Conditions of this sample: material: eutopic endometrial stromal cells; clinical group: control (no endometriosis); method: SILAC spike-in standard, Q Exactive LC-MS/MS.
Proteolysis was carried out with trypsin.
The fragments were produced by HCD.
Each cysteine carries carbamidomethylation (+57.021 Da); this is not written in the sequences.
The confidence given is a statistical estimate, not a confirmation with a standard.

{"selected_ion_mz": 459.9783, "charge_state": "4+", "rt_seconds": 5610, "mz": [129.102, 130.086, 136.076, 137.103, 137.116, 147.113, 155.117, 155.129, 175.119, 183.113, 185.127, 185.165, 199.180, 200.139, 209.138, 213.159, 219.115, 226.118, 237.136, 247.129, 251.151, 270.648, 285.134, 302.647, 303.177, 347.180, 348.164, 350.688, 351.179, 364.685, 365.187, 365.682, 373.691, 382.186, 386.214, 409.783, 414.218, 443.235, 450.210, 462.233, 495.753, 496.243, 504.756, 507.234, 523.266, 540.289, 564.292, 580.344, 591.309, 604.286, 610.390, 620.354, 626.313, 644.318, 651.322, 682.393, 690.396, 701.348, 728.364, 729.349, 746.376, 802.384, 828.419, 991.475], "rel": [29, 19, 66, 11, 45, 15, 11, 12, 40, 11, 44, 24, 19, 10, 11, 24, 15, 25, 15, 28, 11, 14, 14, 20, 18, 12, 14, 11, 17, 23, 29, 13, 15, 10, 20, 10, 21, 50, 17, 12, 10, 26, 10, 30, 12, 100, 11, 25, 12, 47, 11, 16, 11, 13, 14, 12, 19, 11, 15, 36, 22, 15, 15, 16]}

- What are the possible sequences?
  QVHPFHVYPQPGM[Oxidation]QR
Probability: 0.99

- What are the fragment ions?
  175.119 -> y1 +R, 303.177 -> y2 +Q, 450.210 -> y3 +M[Oxidation], 507.234 -> y4 +G, 604.286 -> y5 +P, 302.647 -> y5++, 746.376 -> b6, 373.691 -> b6++, 504.756 -> b8++ +VY, 386.214 -> y3-CH4SO, 443.235 -> y4-CH4SO, 540.289 -> y5-CH4SO, 270.648 -> y5-CH4SO++, 347.180 -> b3-H2O, 348.164 -> b3-NH3, 591.309 -> b5-H2O, 728.364 -> b6-H2O, 729.349 -> b6-NH3, 364.685 -> b6-H2O++, 828.419 -> b7-NH3, 414.218 -> b7-H2O++, 991.475 -> b8-NH3, 495.753 -> b8-H2O++, 496.243 -> b8-NH3++, 200.139 -> a2, 382.186 -> internal HPF, 644.318 -> internal PFHVY, 136.076 -> immonium Y

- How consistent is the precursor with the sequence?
  The theoretical m/z is 459.9795, which gives an error of -2.6 ppm.

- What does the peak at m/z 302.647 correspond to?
  Ion y5++ is the peak at m/z 302.647: the last 5 residues (PGMQR), charge 2+.

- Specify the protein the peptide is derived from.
  BAG family molecular chaperone regulator 3 (BAG3, O95817), residues 107 to 121.

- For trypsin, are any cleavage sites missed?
  It has none.